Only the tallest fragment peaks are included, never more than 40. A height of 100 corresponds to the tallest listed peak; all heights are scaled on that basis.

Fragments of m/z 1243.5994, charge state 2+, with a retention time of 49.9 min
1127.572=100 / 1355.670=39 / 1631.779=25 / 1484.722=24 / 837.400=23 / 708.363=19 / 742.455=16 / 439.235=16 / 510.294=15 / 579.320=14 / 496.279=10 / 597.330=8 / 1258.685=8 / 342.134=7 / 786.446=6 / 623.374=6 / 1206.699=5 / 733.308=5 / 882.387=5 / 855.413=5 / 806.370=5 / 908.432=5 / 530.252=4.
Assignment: (-17.03)-QTLLGTEEFEIDPEDYITYVK (strong, 90%)
Modified residues: cyclisation to pyroglutamate on the N-terminus | Theoretical neutral mass: 2485.1788 Da | Precursor error: +2.2 ppm | Explained intensity: 79% | Cleavages seen: 9 of 20 | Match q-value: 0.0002 | Measured neutral mass: 2485.184 Da
Identified fragments:
y9: 1127.572
y11: 1355.670
y13: 1631.779
y12: 1484.722
b8-H2O: 837.400
b7-H2O: 708.363
y4: 510.294
b6-H2O: 579.320
b5: 496.279
b6: 597.330
y6: 786.446
y5: 623.374
b8: 855.413

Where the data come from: The analysed material came from Arabidopsis thaliana. Recorded for this sample: strain: Col-0; time: 2.5 weeks growth; medium: soil, 16 hour photoperiod. The protease used was trypsin. Data were collected on Q Exactive.